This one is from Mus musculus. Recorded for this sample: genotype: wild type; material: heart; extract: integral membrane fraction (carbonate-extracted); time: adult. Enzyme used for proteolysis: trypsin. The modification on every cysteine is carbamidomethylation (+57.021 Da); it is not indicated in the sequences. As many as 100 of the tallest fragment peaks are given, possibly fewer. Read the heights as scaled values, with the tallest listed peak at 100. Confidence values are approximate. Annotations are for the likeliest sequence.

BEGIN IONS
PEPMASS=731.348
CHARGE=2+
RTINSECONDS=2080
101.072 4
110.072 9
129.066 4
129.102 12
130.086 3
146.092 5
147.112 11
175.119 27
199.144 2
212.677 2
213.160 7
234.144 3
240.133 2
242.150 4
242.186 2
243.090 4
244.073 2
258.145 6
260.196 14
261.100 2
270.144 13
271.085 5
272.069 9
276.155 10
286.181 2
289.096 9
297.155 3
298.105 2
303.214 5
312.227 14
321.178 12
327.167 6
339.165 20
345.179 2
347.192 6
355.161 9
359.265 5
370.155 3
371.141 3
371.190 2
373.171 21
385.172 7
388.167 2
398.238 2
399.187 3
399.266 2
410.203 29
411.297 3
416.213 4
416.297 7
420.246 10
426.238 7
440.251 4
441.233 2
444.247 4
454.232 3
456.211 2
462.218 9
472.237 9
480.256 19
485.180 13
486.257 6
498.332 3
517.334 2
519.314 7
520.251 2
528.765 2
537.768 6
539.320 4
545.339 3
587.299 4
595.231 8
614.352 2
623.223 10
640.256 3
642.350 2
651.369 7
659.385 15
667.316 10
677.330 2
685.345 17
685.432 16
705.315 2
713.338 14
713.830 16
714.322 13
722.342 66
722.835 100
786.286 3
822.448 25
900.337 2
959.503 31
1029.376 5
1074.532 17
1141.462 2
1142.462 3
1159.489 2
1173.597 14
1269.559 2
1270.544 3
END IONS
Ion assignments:
ion	m/z
a1	101.07
imm H	110.07
y1	175.12
internal IK	242.19
a2	261.10
b2-H2O	271.09
b2-NH3	272.07
b2	289.10
y2	303.21
b3-H2O	370.16
b3-NH3	371.14
b3	388.17
y3-NH3	399.27
y3	416.30
y7(2+)	480.26
b4-H2O	485.18
y8-H2O(2+)	528.77
y8(2+)	537.77
y4	545.34
y9(2+)	587.30
b5-NH3	623.22
b5	640.26
y5-NH3	642.35
y5	659.39
y10(2+)	667.32
prec-H2O(2+)	722.34
prec-NH3(2+)	722.84
b6-NH3	786.29
y6	822.45
b7-NH3	900.34
y7	959.50
b8-NH3	1029.38
y8	1074.53
b9-H2O	1141.46
b9-NH3	1142.46
b9	1159.49
y9	1173.60
b10-H2O	1269.56
b10-NH3	1270.54
Candidate: QCVDHYNEIKR [99%]
Formula: C61H96N20O20S
Backbone bonds with an ion: 10 of 10
Protein match: NADH dehydrogenase [ubiquinone] 1 alpha subcomplex subunit 10, mitochondrial (Ndufa10, Q99LC3)
Residues: 182-192
Organism: Mus musculus
Order not fixed by the main ion series: none